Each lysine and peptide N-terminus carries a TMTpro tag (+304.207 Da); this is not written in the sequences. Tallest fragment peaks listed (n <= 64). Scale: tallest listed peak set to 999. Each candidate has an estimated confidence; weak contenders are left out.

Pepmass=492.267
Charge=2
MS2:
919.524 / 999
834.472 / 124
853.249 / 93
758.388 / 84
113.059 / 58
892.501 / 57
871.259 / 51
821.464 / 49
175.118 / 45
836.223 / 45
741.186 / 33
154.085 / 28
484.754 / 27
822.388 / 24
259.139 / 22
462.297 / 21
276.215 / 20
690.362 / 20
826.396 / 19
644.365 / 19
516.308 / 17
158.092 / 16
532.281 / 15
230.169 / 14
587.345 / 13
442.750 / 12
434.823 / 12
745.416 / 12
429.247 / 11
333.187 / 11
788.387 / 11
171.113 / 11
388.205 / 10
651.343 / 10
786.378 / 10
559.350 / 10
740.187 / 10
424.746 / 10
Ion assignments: 175.118: y1 +R, 333.187: y3 +AS, 532.281: y6 +GAA, 651.343: b4, 158.092: y1-NH3, 516.308: b3-CH4SO, 587.345: b4-CH4SO, 745.416: b6-CH4SO
Interpretation: M(ox)GAAASR 90%
Share of listed intensity explained: 7%; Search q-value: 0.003; From protein: NMDA receptor synaptonuclear signaling and neuronal migration factor (Nsmf, Q99NF2)

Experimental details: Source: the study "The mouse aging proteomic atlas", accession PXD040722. The sample under study is from Mus musculus. Peptides were produced with trypsin as the protease. Instrument | Orbitrap Fusion Lumos.